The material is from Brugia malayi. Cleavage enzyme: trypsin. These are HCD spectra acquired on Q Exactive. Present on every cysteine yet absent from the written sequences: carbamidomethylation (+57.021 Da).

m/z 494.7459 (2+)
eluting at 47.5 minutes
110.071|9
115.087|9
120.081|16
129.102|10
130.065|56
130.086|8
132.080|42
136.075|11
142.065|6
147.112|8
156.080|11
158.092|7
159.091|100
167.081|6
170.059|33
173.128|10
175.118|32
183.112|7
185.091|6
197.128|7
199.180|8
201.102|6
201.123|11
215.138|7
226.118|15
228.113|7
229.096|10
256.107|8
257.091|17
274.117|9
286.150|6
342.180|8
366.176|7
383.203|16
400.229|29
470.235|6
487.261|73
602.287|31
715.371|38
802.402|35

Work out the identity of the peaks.
158.092 [y1-NH3], 159.091 [imm(W)], 167.081 [int. SP-H2O], 173.128 [int. SL-CO], 175.118 [y1], 183.112 [int. SL-H2O], 185.091 [int. SP], 201.123 [int. SL], 226.118 [int. PQ], 256.107 [b2-H2O], 274.117 [b2], 286.150 [y2-NH3], 383.203 [y3-NH3], 400.229 [y3], 470.235 [y4-NH3], 487.261 [y4], 602.287 [y5], 715.371 [y6], 802.402 [y7]

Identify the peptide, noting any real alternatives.
WSLDSPQR, 0.99

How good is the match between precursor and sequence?
The calculated m/z comes out at 494.7460, for an error of -0.1 ppm.

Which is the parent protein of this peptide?
Carboxylic ester hydrolase (Bma-ace-3, A0A0H5S7R0), residues 254 to 261.

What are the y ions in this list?
y1, y3, y4, y5, y6 and y7.

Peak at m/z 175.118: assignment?
m/z: 175.118 | Ion: y1 | Description: the last residue (R), charge 1+